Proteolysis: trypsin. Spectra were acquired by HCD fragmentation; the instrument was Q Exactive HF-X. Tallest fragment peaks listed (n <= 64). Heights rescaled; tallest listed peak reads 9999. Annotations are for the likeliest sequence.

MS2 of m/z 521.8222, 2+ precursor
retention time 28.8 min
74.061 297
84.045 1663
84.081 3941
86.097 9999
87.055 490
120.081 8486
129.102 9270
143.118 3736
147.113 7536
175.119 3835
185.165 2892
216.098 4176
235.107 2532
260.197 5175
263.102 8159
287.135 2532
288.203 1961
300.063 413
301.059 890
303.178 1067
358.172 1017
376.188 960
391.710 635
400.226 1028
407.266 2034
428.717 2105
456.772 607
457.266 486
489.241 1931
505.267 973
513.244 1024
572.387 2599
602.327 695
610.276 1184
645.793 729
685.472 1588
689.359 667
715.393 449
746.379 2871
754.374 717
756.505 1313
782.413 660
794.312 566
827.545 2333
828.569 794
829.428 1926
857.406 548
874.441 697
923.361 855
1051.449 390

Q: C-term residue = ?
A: K = lysine.

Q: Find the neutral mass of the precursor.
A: Neutral mass = 2 × (m/z − 1.00728) = 1041.630 Da.

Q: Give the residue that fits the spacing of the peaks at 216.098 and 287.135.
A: Peak-to-peak difference 71.037; matches alanine (A), residue mass 71.037.

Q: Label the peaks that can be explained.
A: 84.045 (immonium Q-NH3) | 84.081 (immonium K-NH3) | 86.097 (immonium L/I) | 129.102 (y1-H2O+) | 147.113 (y1+) | 216.098 (b2+) | 287.135 (b3+) | 358.172 (b4+) | 572.387 (y5+) | 685.472 (y6+) | 756.505 (y7+) | 827.545 (y8+)

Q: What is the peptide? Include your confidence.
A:
#1 SQAALGVLRK, 0.99

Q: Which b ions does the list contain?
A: b2, b3 and b4.

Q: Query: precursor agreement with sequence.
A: Error in ppm: +0.4 (calculated m/z 521.8220).

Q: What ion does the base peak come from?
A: What appears at m/z 86.097 is immonium L/I, namely the immonium ion of leucine or isoleucine.

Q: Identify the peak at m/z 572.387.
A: m/z 572.387 is due to y5+, that is, the last 5 residues (GVLRK), charge 1+.